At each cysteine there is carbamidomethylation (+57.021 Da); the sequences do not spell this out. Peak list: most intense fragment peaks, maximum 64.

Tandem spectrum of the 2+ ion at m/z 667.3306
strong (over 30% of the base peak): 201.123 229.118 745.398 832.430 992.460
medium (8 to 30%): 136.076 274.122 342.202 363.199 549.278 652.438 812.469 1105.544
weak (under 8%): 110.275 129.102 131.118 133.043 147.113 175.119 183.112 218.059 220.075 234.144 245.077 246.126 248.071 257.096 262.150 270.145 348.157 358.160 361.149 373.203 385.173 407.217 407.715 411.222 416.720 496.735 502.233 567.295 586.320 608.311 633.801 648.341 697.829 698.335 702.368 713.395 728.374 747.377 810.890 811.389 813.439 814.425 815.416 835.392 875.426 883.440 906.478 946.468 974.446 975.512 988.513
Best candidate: DIICSPVWTSR 0.99
Bond coverage: 9 of 10
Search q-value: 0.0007
From protein: Collagen type XII alpha 1 chain (Col12a1, A0A0G2KAJ7)
Species: Rattus norvegicus
Measured neutral mass: 1332.647 Da
Peptide ends: one end was not made by the enzyme
Assignments:
mz,ion
992.46,y8
832.43,y7
201.12,a2
745.40,y6
229.12,b2
1105.54,y9
342.20,b3
549.28,y4
274.12,int. IC
363.20,y3
407.72,y7-H2O^2
133.04,C(cam) immonium
373.20,y6^2
248.07,int. CS
246.13,int. IC-CO
814.43,y7-H2O
262.15,y2
648.34,y5
175.12,y1
496.74,y8^2
974.45,y8-H2O
728.37,y6-NH3
502.23,b4
416.72,y7^2
220.08,int. CS-CO

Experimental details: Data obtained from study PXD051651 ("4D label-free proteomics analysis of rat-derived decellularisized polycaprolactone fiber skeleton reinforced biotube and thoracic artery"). Species: Rattus norvegicus. Conditions of this sample: material: decellularized polycaprolactone fiber reinforced biotube. Proteins were proteolysed with trypsin. Precursors were fragmented using HCD; instrument: Orbitrap Fusion.